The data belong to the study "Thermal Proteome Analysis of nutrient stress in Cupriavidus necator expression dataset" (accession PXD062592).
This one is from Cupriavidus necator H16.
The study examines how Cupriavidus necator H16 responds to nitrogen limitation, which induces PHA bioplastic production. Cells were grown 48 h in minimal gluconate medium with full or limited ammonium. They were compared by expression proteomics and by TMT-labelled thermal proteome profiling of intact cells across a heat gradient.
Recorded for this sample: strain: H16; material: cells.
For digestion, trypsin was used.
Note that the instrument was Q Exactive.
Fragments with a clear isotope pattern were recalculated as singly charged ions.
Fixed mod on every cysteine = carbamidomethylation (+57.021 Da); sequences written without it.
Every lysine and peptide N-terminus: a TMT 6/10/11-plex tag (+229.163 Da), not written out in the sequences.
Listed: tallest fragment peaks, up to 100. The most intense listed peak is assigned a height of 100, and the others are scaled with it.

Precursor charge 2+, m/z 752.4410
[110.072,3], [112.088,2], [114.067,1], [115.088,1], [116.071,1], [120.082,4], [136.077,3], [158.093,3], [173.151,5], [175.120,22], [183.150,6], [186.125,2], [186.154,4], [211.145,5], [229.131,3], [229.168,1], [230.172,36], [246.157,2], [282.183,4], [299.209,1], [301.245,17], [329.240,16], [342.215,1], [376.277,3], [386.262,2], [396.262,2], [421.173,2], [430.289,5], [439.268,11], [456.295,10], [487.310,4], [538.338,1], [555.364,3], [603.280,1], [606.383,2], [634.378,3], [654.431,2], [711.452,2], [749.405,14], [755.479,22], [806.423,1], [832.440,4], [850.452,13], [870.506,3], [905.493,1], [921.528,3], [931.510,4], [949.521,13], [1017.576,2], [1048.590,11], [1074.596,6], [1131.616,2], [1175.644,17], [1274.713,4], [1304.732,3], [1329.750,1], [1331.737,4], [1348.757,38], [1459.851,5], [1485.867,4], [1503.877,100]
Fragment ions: [(175.12, "y1+ +R"), (246.16, "y2+ +A"), (456.30, "y4+ +PL"), (555.36, "y5+ +V"), (654.43, "y6+ +V"), (755.48, "y7+ +T"), (870.51, "y8+ +D"), (1017.58, "y9+ +F"), (1074.60, "y10+ +G"), (1175.64, "y11+ +T"), (329.24, "b1+ +V"), (430.29, "b2+ +T"), (487.31, "b3+ +G"), (634.38, "b4+ +F"), (749.41, "b5+ +D"), (850.45, "b6+ +T"), (949.52, "b7+ +V"), (1048.59, "b8+ +V"), (158.09, "y1-NH3+"), (229.13, "y2-NH3+"), (342.22, "y3-NH3+"), (439.27, "y4-NH3+"), (538.34, "y5-NH3+"), (832.44, "b6-H2O+"), (931.51, "b7-H2O+"), (301.25, "a1+"), (606.38, "a4+"), (921.53, "a7+"), (1503.88, "precursor+"), (183.15, "int PL-CO"), (211.15, "int PL"), (282.18, "int PLA"), (421.17, "int TGFD"), (112.09, "imm(R-NH3)"), (120.08, "imm(F)"), (230.17, "cleaved tag")]
Match: VTGFDTVVPLAR (0.99)
Mods: only the fixed ones; Precursor mass error: +1.0 ppm; Bonds covered: 10 of 11; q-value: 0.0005; Organism: Cupriavidus necator; Precursor neutral mass: 1502.867 Da; Order not shown by the fragments: P9-L10